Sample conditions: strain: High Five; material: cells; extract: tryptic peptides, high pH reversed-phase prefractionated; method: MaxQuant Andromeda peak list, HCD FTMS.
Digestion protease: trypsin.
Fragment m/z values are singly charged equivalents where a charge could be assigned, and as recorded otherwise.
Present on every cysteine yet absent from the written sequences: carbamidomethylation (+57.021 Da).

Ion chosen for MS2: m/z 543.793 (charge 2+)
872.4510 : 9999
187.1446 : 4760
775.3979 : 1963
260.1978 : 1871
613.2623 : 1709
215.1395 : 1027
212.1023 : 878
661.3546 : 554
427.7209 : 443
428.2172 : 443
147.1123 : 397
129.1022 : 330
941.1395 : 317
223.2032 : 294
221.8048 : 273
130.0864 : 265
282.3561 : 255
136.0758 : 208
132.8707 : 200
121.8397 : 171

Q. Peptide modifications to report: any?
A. The answer is no.

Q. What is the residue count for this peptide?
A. 10 residues.

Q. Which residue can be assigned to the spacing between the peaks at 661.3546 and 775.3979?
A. Delta = 114.0433; match: asparagine (N) (residue mass 114.0429).

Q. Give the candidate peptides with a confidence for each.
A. TLPNTNADIK (0.99)

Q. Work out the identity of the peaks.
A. 147.11 y1 | 260.20 y2 | 661.35 y6 | 775.40 y7 | 872.45 y8 | 215.14 b2 | 129.10 y1-H2O | 130.09 y1-NH3 | 427.72 y8-H2O^2+ | 428.22 y8-NH3^2+ | 187.14 a2 | 212.10 PN internal | 613.26 PNTNAD internal